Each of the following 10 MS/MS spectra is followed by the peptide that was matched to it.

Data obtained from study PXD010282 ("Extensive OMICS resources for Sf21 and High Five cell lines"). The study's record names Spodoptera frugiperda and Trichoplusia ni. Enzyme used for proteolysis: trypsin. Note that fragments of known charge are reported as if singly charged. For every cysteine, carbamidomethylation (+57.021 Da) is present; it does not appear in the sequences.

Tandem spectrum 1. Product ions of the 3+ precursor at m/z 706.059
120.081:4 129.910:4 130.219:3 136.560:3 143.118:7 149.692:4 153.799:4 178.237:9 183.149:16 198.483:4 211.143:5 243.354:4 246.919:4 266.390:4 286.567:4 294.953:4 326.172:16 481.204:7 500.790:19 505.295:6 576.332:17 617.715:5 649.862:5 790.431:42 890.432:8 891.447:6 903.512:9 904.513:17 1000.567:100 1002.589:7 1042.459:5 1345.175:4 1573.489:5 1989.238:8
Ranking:
* AVGWIFTDLLPLDVATGTVK [90%]
Matched intensity: 67%
Assigned peaks: {"505.30": "y5", "576.33": "y6", "790.43": "y8", "903.51": "y9", "1000.57": "y10", "500.79": "y10++", "890.43": "b8", "143.12": "a2", "183.15": "internal-LP-CO", "211.14": "internal-LP", "326.17": "internal-PLD", "120.08": "Imm-F"}

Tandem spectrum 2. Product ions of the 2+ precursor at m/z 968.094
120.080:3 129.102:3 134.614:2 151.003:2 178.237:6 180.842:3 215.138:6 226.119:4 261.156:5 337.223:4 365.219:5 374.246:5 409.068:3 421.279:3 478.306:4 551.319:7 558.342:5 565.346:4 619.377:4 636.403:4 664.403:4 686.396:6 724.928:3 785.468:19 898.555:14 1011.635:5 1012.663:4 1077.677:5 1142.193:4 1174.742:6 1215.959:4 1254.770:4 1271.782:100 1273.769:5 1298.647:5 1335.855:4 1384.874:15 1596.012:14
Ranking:
* VSGPPILPPHLLQVILNK [90%]
Matched intensity: 61%
Assigned peaks: {"261.16": "y2", "374.25": "y3", "1077.68": "y9", "1174.74": "y10", "1271.78": "y11", "636.40": "y11++", "1384.87": "y12", "551.32": "b6", "664.40": "b7", "724.93": "b14++", "129.10": "y1-H2O", "1254.77": "y11-NH3", "226.12": "b3-H2O", "365.22": "internal-GPPI", "421.28": "internal-PPIL", "558.34": "internal-PPHLL", "686.40": "internal-PPHLLQ"}

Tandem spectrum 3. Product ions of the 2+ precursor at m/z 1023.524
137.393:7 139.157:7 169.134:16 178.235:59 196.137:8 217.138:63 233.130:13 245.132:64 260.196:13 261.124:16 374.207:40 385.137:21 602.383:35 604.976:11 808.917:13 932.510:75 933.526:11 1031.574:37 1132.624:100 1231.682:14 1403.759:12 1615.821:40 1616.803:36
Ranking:
* LMVSPDGDVTVTNDGATILK [90%]
Matched intensity: 67%
Assigned peaks: {"260.20": "y2", "602.38": "y6", "932.51": "y9", "1031.57": "y10", "1132.62": "y11", "1231.68": "y12", "1403.76": "y14", "1615.82": "y16", "245.13": "b2", "217.14": "a2", "385.14": "internal-PDGD"}

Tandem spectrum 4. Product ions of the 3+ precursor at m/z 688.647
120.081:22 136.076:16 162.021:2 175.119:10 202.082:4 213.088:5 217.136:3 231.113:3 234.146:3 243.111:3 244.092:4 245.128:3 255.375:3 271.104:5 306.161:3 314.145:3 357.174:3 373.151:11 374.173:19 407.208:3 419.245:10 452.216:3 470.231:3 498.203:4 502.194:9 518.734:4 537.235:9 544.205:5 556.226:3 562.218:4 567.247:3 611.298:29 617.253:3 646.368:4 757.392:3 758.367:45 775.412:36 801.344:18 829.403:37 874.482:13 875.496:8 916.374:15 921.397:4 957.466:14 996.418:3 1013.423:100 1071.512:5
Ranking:
* SNSLPFEYIPDFSDMSSK [90%]
Matched intensity: 43%
Assigned peaks: {"234.15": "y2", "452.22": "y4", "567.25": "y5", "801.34": "y7", "916.37": "y8", "1013.42": "y9", "202.08": "b2", "271.10": "b3-H2O", "921.40": "b8-NH3", "374.17": "internal-PFE", "537.24": "internal-PFEY", "562.22": "internal-PDFSD", "120.08": "Imm-F", "136.08": "Imm-Y"}

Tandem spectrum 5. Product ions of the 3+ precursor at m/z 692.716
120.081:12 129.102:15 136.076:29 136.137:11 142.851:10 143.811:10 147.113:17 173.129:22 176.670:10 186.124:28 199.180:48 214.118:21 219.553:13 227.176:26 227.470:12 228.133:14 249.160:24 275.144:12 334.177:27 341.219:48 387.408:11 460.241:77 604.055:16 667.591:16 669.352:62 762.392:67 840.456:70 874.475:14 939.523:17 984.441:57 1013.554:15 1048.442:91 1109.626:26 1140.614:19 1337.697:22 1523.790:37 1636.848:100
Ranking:
* IINVIGEPIDERGPIPTDK [90%]
Matched intensity: 52%
Assigned peaks: {"147.11": "y1", "460.24": "y4", "1337.70": "y12", "669.35": "y12++", "1523.79": "y14", "762.39": "y14++", "1636.85": "y15", "227.18": "b2", "341.22": "b3", "129.10": "y1-H2O", "199.18": "a2", "186.12": "internal-NV-CO", "214.12": "internal-NV", "228.13": "internal-IN"}

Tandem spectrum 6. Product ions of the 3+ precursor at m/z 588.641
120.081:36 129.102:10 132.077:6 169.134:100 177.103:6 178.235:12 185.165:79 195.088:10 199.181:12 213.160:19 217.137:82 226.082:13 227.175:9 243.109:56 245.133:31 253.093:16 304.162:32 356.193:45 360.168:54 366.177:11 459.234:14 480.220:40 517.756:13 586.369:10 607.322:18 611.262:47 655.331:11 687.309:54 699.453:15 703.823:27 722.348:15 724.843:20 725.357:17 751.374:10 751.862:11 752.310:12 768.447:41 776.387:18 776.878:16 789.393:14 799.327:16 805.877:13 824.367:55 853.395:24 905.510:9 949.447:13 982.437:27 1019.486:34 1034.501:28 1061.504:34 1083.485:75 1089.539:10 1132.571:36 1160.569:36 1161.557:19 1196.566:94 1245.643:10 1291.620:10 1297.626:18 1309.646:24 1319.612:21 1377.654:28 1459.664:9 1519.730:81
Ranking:
* VINQILTEMDGM[Oxidation]GAKK [99%]
Matched intensity: 33%
Assigned peaks: {"607.32": "y6", "304.16": "y6++", "722.35": "y7", "853.40": "y8", "982.44": "y9", "1083.49": "y10", "1196.57": "y11", "1309.65": "y12", "655.33": "y12++", "776.39": "y14++", "213.16": "b2", "129.10": "y1-H2O", "789.39": "y8-CH4SO", "1019.49": "y10-CH4SO", "1132.57": "y11-CH4SO", "1291.62": "y12-H2O", "185.17": "a2", "356.19": "internal-INQ"}

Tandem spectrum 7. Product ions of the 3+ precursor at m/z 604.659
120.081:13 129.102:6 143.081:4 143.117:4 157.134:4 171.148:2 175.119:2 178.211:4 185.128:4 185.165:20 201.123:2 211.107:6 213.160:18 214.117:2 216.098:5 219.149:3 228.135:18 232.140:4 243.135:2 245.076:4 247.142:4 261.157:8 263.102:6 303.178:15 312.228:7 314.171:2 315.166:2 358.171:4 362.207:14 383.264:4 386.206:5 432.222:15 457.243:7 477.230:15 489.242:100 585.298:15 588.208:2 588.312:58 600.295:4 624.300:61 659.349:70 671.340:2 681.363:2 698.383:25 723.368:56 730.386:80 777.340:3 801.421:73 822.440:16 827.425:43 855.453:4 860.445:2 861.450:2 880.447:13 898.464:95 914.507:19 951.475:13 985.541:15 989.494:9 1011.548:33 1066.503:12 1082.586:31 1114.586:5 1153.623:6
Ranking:
* VQSAAQLEALAAAVGEAGR [99%]
Matched intensity: 71%
Assigned peaks: {"175.12": "y1", "232.14": "y2", "303.18": "y3", "432.22": "y4", "489.24": "y5", "588.31": "y6", "659.35": "y7", "730.39": "y8", "801.42": "y9", "914.51": "y10", "985.54": "y11", "1114.59": "y12", "228.14": "b2", "315.17": "b3", "386.21": "b4", "457.24": "b5", "585.30": "b6", "698.38": "b7", "827.43": "b8", "898.46": "b9", "1011.55": "b10", "1082.59": "b11", "1153.62": "b12", "211.11": "b2-NH3", "681.36": "b7-NH3", "880.45": "b9-H2O", "143.08": "internal-AA", "157.13": "internal-AL-CO", "185.13": "internal-AL", "214.12": "internal-AAA", "216.10": "internal-QS", "243.14": "internal-LE", "314.17": "internal-LEA", "358.17": "internal-QSAA"}

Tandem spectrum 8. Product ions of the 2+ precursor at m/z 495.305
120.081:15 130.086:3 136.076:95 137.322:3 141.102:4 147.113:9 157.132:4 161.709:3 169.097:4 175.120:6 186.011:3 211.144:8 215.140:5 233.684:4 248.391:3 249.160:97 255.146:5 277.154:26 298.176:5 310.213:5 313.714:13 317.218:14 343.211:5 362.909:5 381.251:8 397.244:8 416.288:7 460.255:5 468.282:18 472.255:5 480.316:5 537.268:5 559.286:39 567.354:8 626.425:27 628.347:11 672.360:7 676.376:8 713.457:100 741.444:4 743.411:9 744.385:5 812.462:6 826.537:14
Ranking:
* YLSPIVAVK [95%]
Matched intensity: 69%
Assigned peaks: {"147.11": "y1", "317.22": "y3", "416.29": "y4", "626.43": "y6", "313.71": "y6++", "713.46": "y7", "826.54": "y8", "277.15": "b2", "130.09": "y1-NH3", "249.16": "a2", "211.14": "internal-PI", "298.18": "internal-LSP", "310.21": "internal-PIV", "381.25": "internal-PIVA", "397.24": "internal-SPIV", "480.32": "internal-PIVAV", "136.08": "Imm-Y"}

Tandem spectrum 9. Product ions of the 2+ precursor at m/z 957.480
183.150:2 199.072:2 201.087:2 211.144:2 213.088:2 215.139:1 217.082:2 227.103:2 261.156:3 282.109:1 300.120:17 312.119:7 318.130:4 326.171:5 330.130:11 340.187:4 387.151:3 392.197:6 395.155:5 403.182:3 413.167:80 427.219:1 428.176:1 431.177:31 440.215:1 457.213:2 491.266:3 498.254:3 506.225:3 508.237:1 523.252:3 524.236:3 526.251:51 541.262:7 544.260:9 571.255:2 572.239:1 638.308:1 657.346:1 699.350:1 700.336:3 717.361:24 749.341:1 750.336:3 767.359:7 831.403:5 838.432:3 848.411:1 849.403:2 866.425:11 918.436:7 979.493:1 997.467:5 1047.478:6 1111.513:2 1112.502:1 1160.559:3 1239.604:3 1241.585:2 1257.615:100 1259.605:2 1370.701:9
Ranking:
* [Acetyl]-ASETLIPLESNPEVMNK [99%]
Matched intensity: 86%
Assigned peaks: {"261.16": "y2", "392.20": "y3", "491.27": "y4", "717.36": "y6", "831.40": "y7", "918.44": "y8", "1047.48": "y9", "1160.56": "y10", "1257.62": "y11", "1370.70": "y12", "201.09": "b2", "330.13": "b3", "431.18": "b4", "544.26": "b5", "657.35": "b6", "699.35": "y6-H2O", "700.34": "y6-NH3", "1239.60": "y11-H2O", "312.12": "b3-H2O", "413.17": "b4-H2O", "526.25": "b5-H2O", "403.18": "a4", "183.15": "internal-IP-CO", "199.07": "internal-SE-H2O", "211.14": "internal-IP", "215.14": "internal-TL", "217.08": "internal-SE", "227.10": "internal-PE", "300.12": "internal-SET-H2O", "318.13": "internal-SET", "326.17": "internal-PEV", "340.19": "internal-PLE", "427.22": "internal-PLES", "428.18": "internal-ESNP", "440.22": "internal-NPEV", "457.21": "internal-PEVM", "541.26": "internal-PLESN", "571.26": "internal-PEVMN"}

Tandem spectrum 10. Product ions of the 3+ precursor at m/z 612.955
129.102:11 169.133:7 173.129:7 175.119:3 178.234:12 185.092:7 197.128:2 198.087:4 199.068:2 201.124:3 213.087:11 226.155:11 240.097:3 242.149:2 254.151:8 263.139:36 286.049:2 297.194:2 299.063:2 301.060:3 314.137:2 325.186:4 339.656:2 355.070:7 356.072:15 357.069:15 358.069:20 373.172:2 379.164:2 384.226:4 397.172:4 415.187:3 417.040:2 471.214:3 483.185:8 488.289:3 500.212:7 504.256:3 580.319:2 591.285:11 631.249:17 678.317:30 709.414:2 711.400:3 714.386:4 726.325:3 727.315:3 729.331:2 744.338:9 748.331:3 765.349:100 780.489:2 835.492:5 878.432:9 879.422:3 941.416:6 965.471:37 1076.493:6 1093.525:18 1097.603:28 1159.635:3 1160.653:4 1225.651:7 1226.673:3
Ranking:
* QGAENMIQSISSSNQSR [99%]
Matched intensity: 51%
Assigned peaks: {"175.12": "y1", "504.26": "y4", "591.29": "y5", "678.32": "y6", "765.35": "y7", "878.43": "y8", "965.47": "y9", "1093.53": "y10", "500.21": "b5", "631.25": "b6", "744.34": "b7", "748.33": "y7-NH3", "1076.49": "y10-NH3", "240.10": "b3-NH3", "483.19": "b5-NH3", "726.33": "b7-H2O", "727.32": "b7-NH3", "941.42": "b9-H2O", "173.13": "internal-SI-CO", "201.12": "internal-SI", "242.15": "internal-IQ"}